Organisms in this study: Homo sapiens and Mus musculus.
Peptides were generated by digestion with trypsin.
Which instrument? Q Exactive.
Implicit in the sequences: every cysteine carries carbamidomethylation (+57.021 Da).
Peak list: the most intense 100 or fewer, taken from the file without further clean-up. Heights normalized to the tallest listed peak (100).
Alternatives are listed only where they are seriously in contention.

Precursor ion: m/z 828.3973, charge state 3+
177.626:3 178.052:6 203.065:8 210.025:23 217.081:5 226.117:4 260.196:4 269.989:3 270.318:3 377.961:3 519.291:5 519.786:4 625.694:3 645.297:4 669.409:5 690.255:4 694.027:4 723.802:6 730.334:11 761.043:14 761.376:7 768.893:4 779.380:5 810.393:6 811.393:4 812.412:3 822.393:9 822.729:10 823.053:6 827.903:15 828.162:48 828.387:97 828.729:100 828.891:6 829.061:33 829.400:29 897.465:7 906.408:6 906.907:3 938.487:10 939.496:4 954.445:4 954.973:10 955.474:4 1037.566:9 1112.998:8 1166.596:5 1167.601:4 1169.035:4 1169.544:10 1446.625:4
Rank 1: SDEDKDKEGEALEVKENSGYLK
Est. probability: 90%
Other candidates: none close
PTMs: none | Calculated mass: 2482.1711 Da | Error: -0.4 ppm | Bonds covered: 10 of 21 | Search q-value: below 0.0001
Peak identities: 203.065 b2; 260.196 y2; 519.291 y9++; 690.255 b6; 723.802 b13++; 761.043 y20+++; 761.376 y20+++ isotope; 768.893 y14++; 810.393 y7; 811.393 y7 isotope; 822.393 parent-H2O+++; 822.729 parent-H2O+++ isotope; 897.465 y16++; 938.487 y8; 939.496 y8 isotope; 954.973 y17++; 955.474 y17++ isotope; 1037.566 y9; 1166.596 y10; 1167.601 y10 isotope; 1169.035 b21++; 1169.544 b21++ isotope; 1446.625 b13